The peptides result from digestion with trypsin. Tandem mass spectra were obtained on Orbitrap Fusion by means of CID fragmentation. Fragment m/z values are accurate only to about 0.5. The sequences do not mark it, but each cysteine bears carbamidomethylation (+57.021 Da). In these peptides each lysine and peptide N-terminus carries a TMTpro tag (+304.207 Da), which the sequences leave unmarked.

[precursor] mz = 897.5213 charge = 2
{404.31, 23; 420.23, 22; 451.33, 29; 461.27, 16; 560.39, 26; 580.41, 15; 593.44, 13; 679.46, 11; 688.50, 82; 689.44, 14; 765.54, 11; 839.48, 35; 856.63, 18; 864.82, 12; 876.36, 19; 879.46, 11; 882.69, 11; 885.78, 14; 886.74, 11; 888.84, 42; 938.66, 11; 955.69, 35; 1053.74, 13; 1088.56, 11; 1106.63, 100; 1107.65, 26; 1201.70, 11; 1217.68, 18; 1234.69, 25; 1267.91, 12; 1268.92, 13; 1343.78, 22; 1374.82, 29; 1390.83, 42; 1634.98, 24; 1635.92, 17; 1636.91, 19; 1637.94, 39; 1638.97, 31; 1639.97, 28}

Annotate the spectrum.
451.33 y1 +K
580.41 y2 +E
679.46 y3 +V
839.48 y4 +C
1106.63 y7 +PAV
1234.69 y8 +Q
1390.83 y10 +GV
404.31 b1 +V
461.27 b2 +G
560.39 b3 +V
688.50 b4 +Q
856.63 b6 +PA
955.69 b7 +V
1343.78 b10 +CVE
1088.56 y7-H2O
1217.68 y8-NH3
938.66 y5 or b7-NH3
888.84 p-H2O++
689.44 b4 13C
1107.65 y7 13C

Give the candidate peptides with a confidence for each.
1. VGVQPAVCVEK (near certain)

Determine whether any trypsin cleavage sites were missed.
No, none.

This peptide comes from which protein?
MAP7 domain-containing protein 2 (MAP7D2, Q96T17), residues 567 to 577.

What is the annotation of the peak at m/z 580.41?
That peak, m/z 580.41, is y2: the last 2 residues (EK), charge 1+.